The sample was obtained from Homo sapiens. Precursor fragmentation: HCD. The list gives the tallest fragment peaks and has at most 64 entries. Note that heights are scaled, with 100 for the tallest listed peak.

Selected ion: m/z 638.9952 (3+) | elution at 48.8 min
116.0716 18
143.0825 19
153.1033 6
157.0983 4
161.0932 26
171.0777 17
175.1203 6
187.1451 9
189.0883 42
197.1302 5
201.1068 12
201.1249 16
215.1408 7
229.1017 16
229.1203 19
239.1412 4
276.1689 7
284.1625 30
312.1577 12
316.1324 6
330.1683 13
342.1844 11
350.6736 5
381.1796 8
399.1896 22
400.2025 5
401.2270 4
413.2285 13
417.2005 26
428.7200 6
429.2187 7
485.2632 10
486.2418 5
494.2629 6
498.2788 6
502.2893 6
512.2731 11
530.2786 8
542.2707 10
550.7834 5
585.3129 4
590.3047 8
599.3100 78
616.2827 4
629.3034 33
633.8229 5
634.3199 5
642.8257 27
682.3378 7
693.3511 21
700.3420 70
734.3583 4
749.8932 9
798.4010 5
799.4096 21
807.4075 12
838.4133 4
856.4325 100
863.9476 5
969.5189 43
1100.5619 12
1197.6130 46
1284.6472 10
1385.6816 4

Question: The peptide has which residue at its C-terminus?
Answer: R = arginine.

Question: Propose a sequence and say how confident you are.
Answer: STLDLTSPMLGVASEHTR (prob. 0.99)

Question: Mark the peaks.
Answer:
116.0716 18 ?
143.0825 19 ?
153.1033 6 ?
157.0983 4 GV internal
161.0932 26 a2
171.0777 17 b2-H2O
175.1203 6 y1
187.1451 9 TL-CO internal
189.0883 42 b2
197.1302 5 TL-H2O internal
201.1068 12 PM-CO internal
201.1249 16 LD-CO internal
215.1408 7 TL internal
229.1017 16 PM internal
229.1203 19 LD internal
239.1412 4 ?
276.1689 7 y2
284.1625 30 b3-H2O
312.1577 12 TLD-H2O internal
316.1324 6 SPM internal
330.1683 13 TLD internal
342.1844 11 PML internal
350.6736 5 y6++
381.1796 8 ?
399.1896 22 b4-H2O
400.2025 5 ?
401.2270 4 MLGV internal
413.2285 13 y3
417.2005 26 b4
428.7200 6 y8++
429.2187 7 SPML internal
485.2632 10 y9++
486.2418 5 ?
494.2629 6 ?
498.2788 6 PMLGV internal
502.2893 6 ?
512.2731 11 b5-H2O
530.2786 8 ?
542.2707 10 y4
550.7834 5 y10++
585.3129 4 ?
590.3047 8 y11-H2O++
599.3100 78 y11++
616.2827 4 ?
629.3034 33 y5
633.8229 5 y12-H2O++
634.3199 5 y12-H2O++ isotope
642.8257 27 y12++
682.3378 7 y6-H2O
693.3511 21 y13++
700.3420 70 y6
734.3583 4 ?
749.8932 9 y14++
798.4010 5 y15-H2O++
799.4096 21 y7
807.4075 12 y15++
838.4133 4 ?
856.4325 100 y8
863.9476 5 y16++
969.5189 43 y9
1100.5619 12 y10
1197.6130 46 y11
1284.6472 10 y12
1385.6816 4 y13

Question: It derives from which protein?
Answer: Pleckstrin homology domain-containing family G member 6 (PLEKHG6, Q3KR16), residues 391 to 408.

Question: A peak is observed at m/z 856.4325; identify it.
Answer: m/z 856.4325 represents y8, namely the last 8 residues (GVASEHTR), charge 1+.